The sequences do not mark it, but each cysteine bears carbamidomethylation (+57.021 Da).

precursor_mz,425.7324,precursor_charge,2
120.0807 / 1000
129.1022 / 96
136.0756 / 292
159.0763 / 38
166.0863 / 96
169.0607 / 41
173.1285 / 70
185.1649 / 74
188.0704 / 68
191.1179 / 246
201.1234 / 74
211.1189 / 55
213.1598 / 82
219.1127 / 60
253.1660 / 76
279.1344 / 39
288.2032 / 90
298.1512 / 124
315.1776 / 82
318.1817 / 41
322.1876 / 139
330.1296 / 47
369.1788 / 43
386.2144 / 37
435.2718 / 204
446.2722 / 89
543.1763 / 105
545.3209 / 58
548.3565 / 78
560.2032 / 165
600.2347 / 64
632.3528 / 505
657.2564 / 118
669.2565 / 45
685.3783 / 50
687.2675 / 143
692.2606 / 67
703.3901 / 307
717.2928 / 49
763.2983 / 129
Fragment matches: 318.18 -> y2 +LW; 545.32 -> y4 +AR; 632.35 -> y5 +S; 703.39 -> y6 +A; 219.11 -> b2 +FA; 685.38 -> y6-H2O; 315.18 -> b6-NH3++; 191.12 -> a2; 159.08 -> internal AS; 386.21 -> internal ASAR; 120.08 -> F immonium
Peptide call: FASARLW (confidence 98%)
Formula: C41H59N11O9 | Calculated monoisotopic mass: 849.4497 Da | Mass error: +0.6 ppm | Matched intensity: 47% | Cleavages seen: 4 of 6 | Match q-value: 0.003 | Protein's organism: Caenorhabditis elegans | Neutral mass: 849.450 Da | Order not shown by the fragments: A4-R5, L6-W7

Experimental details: The sample originates from Caenorhabditis elegans. Experimental condition: strain: syp-4::ha(ie29); gfp::cosa-1(meIs8); genotype: HA-tagged SYP-4, GFP-tagged COSA-1; material: meiotic nuclei from germline; time: young adult (48 hours after L1); medium: peptone-enriched nematode growth medium with E. coli OP50; treatment: bait: anti-HA antibody (SYP-4::HA); extract: anti-HA immunoprecipitation, in-gel digestion. The digest was prepared with chymotrypsin.